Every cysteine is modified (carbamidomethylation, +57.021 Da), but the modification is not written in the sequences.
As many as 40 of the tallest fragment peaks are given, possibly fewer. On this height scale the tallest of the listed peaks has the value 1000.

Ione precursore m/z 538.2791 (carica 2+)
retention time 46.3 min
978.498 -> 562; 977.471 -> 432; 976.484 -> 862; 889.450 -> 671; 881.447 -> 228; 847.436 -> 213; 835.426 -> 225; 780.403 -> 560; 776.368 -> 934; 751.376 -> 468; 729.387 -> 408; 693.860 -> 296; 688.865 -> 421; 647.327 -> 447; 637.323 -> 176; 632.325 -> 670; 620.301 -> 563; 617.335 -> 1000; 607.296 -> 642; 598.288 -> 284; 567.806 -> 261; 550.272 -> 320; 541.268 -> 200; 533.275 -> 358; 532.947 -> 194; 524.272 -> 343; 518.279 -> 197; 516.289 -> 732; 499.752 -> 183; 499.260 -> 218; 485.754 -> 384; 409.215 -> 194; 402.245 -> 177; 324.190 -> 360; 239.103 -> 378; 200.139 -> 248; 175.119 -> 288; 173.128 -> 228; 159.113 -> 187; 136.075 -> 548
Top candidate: VSIEEELEK
How sure: 99%
Chemical formula: C46H78N10O19
Calculated monoisotopic mass: 1074.5445 Da
Error: -0.8 ppm
Intensity explained: 21%
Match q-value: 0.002
Measured neutral mass: 1074.544 Da
Order not shown by the fragments: E6-K9
Assignments:
776.368  y6
976.484  y8
889.450  y7
647.327  y5
518.279  y4
159.113  a2

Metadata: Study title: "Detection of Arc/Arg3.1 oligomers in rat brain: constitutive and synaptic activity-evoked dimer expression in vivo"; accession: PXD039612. Taxonomy: Rattus norvegicus. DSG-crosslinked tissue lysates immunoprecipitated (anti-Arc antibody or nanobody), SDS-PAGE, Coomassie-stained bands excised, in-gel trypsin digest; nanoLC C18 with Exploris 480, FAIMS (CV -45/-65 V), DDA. Proteins were subjected to digestion with trypsin. Tandem mass spectra were obtained on Orbitrap Exploris 480 by means of HCD fragmentation.